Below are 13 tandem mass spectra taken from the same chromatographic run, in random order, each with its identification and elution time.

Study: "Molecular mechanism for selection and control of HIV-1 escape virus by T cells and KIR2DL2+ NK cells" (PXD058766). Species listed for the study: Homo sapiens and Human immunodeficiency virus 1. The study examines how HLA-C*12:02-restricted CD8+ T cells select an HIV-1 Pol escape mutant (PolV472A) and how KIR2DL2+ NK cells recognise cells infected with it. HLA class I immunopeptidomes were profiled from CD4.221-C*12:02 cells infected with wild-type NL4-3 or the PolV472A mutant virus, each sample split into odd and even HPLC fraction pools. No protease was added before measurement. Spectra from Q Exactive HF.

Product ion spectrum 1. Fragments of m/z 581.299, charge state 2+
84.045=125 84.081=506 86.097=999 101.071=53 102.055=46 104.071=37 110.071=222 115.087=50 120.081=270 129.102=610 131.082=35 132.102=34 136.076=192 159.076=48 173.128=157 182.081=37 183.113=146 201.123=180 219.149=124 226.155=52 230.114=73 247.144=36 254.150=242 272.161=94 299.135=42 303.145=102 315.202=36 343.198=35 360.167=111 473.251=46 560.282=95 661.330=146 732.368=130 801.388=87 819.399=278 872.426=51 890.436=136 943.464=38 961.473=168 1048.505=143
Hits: {"ISAASATSLGHF": 0.99}
Marked peaks:
* 86.097 = imm(L/I)
* 110.071 = imm(H)
* 120.081 = imm(F)
* 131.082 = internal SA-CO
* 159.076 = internal SA
* 173.128 = a(2)
* 183.113 = b(2)-H2O
* 201.123 = b(2)
* 230.114 = internal SAA
* 254.150 = b(3)-H2O
* 272.161 = b(3)
* 303.145 = y(2)
* 315.202 = a(4)
* 343.198 = b(4)
* 360.167 = y(3)
* 473.251 = y(4)
* 560.282 = y(5)
* 661.330 = y(6)
* 732.368 = y(7)
* 801.388 = y(8)-H2O
* 819.399 = y(8)
* 872.426 = y(9)-H2O
* 890.436 = y(9)
* 943.464 = y(10)-H2O
* 961.473 = y(10)
* 1048.505 = y(11)
Retention time: 52.7 min

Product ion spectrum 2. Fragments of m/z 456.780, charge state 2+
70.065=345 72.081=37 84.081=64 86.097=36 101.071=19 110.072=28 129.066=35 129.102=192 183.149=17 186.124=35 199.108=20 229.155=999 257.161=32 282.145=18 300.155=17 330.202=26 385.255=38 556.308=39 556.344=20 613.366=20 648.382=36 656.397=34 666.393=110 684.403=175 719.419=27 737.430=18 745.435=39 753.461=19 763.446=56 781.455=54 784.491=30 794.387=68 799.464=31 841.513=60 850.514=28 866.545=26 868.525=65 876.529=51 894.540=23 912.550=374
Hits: {"AGKKPTTPL": 0.99}
Marked peaks:
* 70.065 = imm(P)
* 84.081 = imm(K-NH3)
* 86.097 = imm(L/I)
* 101.071 = a(2)
* 129.066 = b(2)
* 186.124 = internal GK
* 199.108 = internal PT
* 229.155 = y(2)
* 257.161 = b(3)
* 282.145 = internal PTT-H2O
* 300.155 = internal PTT
* 330.202 = y(3)
* 385.255 = b(4)
* 656.397 = y(6)
* 666.393 = b(7)-H2O
* 684.403 = b(7)
* 753.461 = a(8)
* 763.446 = b(8)-H2O
* 781.455 = b(8)
* 784.491 = y(7)
* 841.513 = y(8)
* 912.550 = parent
Retention time: 27.4 min

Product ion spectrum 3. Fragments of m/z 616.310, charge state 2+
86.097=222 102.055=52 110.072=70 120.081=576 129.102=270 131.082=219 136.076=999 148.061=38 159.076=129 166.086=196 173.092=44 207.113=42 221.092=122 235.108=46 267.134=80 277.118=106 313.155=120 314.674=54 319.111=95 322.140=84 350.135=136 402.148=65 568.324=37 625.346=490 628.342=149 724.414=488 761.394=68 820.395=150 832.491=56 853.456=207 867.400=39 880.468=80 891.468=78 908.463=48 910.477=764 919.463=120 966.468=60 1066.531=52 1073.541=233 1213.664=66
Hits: {"SAYGEVGRVFF": 0.99}
Marked peaks:
* 102.055 = imm(E)
* 120.081 = imm(F)
* 131.082 = a(2)
* 136.076 = imm(Y)
* 159.076 = b(2)
* 166.086 = y(1)
* 207.113 = internal AY-CO
* 221.092 = internal YG
* 235.108 = internal AY
* 313.155 = y(2)
* 322.140 = b(3)
* 350.135 = internal YGE
* 568.324 = y(4)
* 625.346 = y(5)
* 724.414 = y(6)
* 820.395 = b(8)
* 853.456 = y(7)
* 891.468 = a(9)
* 910.477 = y(8)
* 919.463 = b(9)
* 1066.531 = b(10)
* 1073.541 = y(9)
Retention time: 64.1 min

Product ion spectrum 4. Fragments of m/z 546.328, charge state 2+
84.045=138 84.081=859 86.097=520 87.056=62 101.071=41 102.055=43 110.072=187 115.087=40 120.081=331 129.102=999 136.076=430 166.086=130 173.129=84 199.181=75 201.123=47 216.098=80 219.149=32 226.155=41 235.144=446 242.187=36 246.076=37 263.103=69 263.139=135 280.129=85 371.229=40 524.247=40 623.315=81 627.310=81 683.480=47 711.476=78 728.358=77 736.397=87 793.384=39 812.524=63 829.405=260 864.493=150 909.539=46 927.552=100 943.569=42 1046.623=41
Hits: {"KLKEIVTNF": 0.99}
Marked peaks:
* 84.045 = imm(E-H2O)
* 84.081 = imm(K-NH3)
* 86.097 = imm(L/I)
* 87.056 = imm(N)
* 102.055 = imm(E)
* 120.081 = imm(F)
* 166.086 = y(1)
* 242.187 = b(2)
* 263.103 = y(2)-NH3
* 280.129 = y(2)
* 371.229 = internal LKE
* 683.480 = a(6)
* 711.476 = b(6)
* 812.524 = b(7)
* 909.539 = b(8)-NH3
Retention time: 43.4 min

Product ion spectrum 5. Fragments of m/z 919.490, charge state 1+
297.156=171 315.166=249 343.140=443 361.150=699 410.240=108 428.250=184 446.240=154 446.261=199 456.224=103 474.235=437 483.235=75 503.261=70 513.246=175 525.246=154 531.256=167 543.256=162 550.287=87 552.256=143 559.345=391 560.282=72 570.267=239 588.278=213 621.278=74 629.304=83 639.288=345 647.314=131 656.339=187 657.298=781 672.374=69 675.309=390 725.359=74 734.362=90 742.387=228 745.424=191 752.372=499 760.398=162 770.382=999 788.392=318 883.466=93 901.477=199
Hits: {"SSWIGGSIL": 0.99}
Marked peaks:
* 315.166 = internal IGGS
* 361.150 = b(3)
* 428.250 = y(5)-H2O
* 446.240 = a(4)
* 446.261 = y(5)
* 456.224 = b(4)-H2O
* 474.235 = b(4)
* 503.261 = a(5)
* 513.246 = b(5)-H2O
* 531.256 = b(5)
* 559.345 = y(6)
* 560.282 = a(6)
* 570.267 = b(6)-H2O
* 588.278 = b(6)
* 647.314 = a(7)
* 657.298 = b(7)-H2O
* 675.309 = b(7)
* 745.424 = y(7)
* 760.398 = a(8)
* 770.382 = b(8)-H2O
* 788.392 = b(8)
* 901.477 = parent-H2O
Retention time: 76.3 min

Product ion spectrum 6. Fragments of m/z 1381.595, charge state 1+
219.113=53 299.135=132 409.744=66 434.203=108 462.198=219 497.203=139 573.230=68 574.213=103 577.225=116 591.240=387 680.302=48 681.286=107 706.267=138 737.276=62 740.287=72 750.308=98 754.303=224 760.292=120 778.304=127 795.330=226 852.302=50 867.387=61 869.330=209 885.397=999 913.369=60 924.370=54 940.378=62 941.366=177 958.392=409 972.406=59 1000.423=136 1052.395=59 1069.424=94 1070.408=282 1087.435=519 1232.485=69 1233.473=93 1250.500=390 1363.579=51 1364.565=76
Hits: {"FAYDPSNYEYL": 0.99}
Marked peaks:
* 219.113 = b(2)
* 299.135 = internal PSN
* 462.198 = internal PSNY
* 497.203 = b(4)
* 591.240 = internal PSNYE
* 681.286 = b(6)
* 754.303 = internal PSNYEY
* 778.304 = b(7)-NH3
* 795.330 = b(7)
* 867.387 = y(7)-H2O
* 885.397 = y(7)
* 940.378 = b(8)-H2O
* 941.366 = b(8)-NH3
* 958.392 = b(8)
* 1000.423 = y(8)
* 1069.424 = b(9)-H2O
* 1070.408 = b(9)-NH3
* 1087.435 = b(9)
* 1232.485 = b(10)-H2O
* 1233.473 = b(10)-NH3
* 1250.500 = b(10)
* 1363.579 = parent-H2O
* 1364.565 = parent-NH3
Retention time: 76.7 min

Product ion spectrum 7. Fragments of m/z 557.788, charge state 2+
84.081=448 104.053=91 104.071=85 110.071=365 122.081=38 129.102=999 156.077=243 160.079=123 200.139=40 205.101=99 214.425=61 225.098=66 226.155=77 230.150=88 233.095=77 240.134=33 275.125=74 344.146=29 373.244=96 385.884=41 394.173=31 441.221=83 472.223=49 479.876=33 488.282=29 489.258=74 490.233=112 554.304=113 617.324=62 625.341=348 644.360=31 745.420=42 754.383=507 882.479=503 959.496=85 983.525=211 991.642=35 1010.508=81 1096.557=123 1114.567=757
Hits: {"MTKEAIREH": 0.99}
Marked peaks:
* 84.081 = imm(K-NH3)
* 104.053 = imm(M)
* 110.071 = imm(H)
* 156.077 = y(1)
* 205.101 = a(2)
* 230.150 = internal TK
* 233.095 = b(2)
* 441.221 = y(3)
* 472.223 = b(4)-H2O
* 490.233 = b(4)
* 554.304 = y(4)
* 625.341 = y(5)
* 754.383 = y(6)
* 882.479 = y(7)
* 959.496 = b(8)
* 983.525 = y(8)
* 1114.567 = parent
Retention time: 20.9 min

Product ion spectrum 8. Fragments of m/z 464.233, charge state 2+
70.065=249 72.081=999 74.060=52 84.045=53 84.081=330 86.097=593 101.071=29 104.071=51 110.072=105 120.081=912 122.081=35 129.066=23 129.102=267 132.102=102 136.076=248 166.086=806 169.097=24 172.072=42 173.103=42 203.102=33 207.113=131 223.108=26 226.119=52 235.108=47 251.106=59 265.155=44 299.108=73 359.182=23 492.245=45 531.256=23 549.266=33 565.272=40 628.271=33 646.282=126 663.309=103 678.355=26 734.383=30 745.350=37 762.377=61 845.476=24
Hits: {"KSFEGNVF": 0.99}
Marked peaks:
* 72.081 = imm(V)
* 84.045 = imm(E-H2O)
* 84.081 = imm(K-NH3)
* 120.081 = imm(F)
* 166.086 = y(1)
* 172.072 = internal GN
* 207.113 = internal SF-CO
* 235.108 = internal SF
* 265.155 = y(2)
* 492.245 = b(4)
* 531.256 = b(5)-H2O
* 549.266 = b(5)
* 646.282 = b(6)-NH3
* 663.309 = b(6)
* 734.383 = a(7)
* 745.350 = b(7)-NH3
* 762.377 = b(7)
Retention time: 46.7 min

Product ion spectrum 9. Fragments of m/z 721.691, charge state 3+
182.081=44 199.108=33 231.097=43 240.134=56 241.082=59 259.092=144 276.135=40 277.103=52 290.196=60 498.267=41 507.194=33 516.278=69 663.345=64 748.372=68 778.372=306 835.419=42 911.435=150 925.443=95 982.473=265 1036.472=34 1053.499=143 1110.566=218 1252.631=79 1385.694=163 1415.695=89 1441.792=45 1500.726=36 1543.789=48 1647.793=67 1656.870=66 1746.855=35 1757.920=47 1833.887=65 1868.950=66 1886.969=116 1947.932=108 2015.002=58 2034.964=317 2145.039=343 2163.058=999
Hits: {"KSNSVFDFQKAYKLTEEE": 0.99}
Marked peaks:
* 199.108 = b(2)-NH3
* 231.097 = internal TE
* 259.092 = y(2)-H2O
* 276.135 = internal FQ
* 277.103 = y(2)
* 498.267 = b(5)-H2O
* 507.194 = y(4)
* 516.278 = b(5)
* 663.345 = b(6)
* 748.372 = y(6)
* 778.372 = b(7)
* 911.435 = y(7)
* 925.443 = b(8)
* 982.473 = y(8)
* 1036.472 = b(9)-NH3
* 1053.499 = b(9)
* 1110.566 = y(9)
* 1252.631 = b(11)
* 1385.694 = y(11)
* 1415.695 = b(12)
* 1500.726 = y(12)
* 1543.789 = b(13)
* 1647.793 = y(13)
* 1656.870 = b(14)
* 1746.855 = y(14)
* 1757.920 = b(15)
* 1833.887 = y(15)
* 1868.950 = b(16)-H2O
* 1886.969 = b(16)
* 1947.932 = y(16)
* 2034.964 = y(17)
* 2163.058 = parent
Retention time: 54.9 min

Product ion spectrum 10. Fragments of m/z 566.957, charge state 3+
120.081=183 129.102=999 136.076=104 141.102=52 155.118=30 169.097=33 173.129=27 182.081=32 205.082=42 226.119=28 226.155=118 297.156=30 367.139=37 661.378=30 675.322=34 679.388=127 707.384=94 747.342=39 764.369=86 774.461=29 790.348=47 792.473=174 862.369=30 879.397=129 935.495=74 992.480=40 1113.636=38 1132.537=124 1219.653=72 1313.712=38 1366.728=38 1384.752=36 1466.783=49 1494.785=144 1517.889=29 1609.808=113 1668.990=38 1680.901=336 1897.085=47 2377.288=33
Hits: {"RKTSSFLDQRFQDA": 0.99}
Marked peaks:
* 120.081 = imm(F)
* 205.082 = y(2)
* 679.388 = a(6)
* 707.384 = b(6)
* 747.342 = y(6)-NH3
* 764.369 = y(6)
* 862.369 = y(7)-NH3
* 879.397 = y(7)
* 935.495 = b(8)
* 992.480 = y(8)
* 1219.653 = b(10)
* 1366.728 = b(11)
* 1466.783 = a(12)
* 1494.785 = b(12)
* 1609.808 = b(13)
Retention time: 41.2 min

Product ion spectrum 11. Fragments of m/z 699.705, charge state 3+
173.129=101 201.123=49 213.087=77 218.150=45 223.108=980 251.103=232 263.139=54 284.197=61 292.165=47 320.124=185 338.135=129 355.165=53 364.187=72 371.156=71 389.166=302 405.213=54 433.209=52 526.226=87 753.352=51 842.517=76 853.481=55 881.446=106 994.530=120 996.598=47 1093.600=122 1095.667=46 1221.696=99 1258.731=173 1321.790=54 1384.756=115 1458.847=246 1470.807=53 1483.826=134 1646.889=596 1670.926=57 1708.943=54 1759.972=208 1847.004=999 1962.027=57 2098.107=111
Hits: {"SYSIYVYKVLKQVHPDTG": 0.99}
Marked peaks:
* 173.129 = internal SI-CO
* 201.123 = internal SI
* 213.087 = internal PD
* 223.108 = a(2)
* 251.103 = b(2)
* 263.139 = internal YV
* 292.165 = internal YK
* 320.124 = b(3)-H2O
* 338.135 = b(3)
* 364.187 = internal YSI
* 371.156 = y(4)-H2O
* 389.166 = y(4)
* 433.209 = b(4)-H2O
* 526.226 = y(5)
* 753.352 = y(7)
* 881.446 = y(8)
* 994.530 = y(9)
* 1093.600 = y(10)
* 1221.696 = y(11)
* 1384.756 = y(12)
* 1483.826 = y(13)
* 1646.889 = y(14)
* 1708.943 = b(14)
* 1759.972 = y(15)
* 1847.004 = y(16)
Retention time: 59.2 min

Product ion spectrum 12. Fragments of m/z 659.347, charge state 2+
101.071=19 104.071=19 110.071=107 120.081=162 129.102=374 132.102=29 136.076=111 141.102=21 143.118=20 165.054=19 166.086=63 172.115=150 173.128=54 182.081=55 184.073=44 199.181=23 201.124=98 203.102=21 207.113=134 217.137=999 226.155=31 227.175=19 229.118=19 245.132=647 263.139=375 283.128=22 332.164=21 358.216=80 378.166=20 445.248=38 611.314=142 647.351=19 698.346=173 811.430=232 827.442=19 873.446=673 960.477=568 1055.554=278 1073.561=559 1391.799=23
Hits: {"MIISPERLDPF": 0.99}
Marked peaks:
* 120.081 = imm(F)
* 166.086 = y(1)
* 173.128 = internal IS-CO
* 199.181 = internal II-CO
* 201.124 = internal IS
* 217.137 = a(2)
* 227.175 = internal II
* 229.118 = internal LD
* 245.132 = b(2)
* 263.139 = y(2)
* 358.216 = b(3)
* 378.166 = y(3)
* 445.248 = b(4)
* 611.314 = internal PERLD
* 647.351 = y(5)
* 827.442 = b(7)
* 873.446 = y(7)
* 960.477 = y(8)
* 1055.554 = b(9)
* 1073.561 = y(9)
Retention time: 70.3 min

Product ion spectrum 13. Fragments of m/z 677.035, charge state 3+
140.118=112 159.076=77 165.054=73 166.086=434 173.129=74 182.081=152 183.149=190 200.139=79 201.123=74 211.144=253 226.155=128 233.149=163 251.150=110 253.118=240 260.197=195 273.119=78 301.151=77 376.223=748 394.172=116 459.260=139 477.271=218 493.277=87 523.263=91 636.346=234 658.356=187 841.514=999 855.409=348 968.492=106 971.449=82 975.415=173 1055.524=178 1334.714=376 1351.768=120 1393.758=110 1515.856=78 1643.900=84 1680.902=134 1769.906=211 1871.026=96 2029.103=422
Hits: {"SANLHLPKLSISETYDLK": 0.99}
Marked peaks:
* 159.076 = b(2)
* 260.197 = y(2)
* 273.119 = b(3)
* 523.263 = b(5)
* 636.346 = b(6)
* 855.409 = y(7)
* 968.492 = y(8)
* 1055.524 = y(9)
* 1393.758 = y(12)
* 1643.900 = y(14)
* 1769.906 = b(16)
* 1871.026 = y(16)
* 2029.103 = parent
Retention time: 56.7 min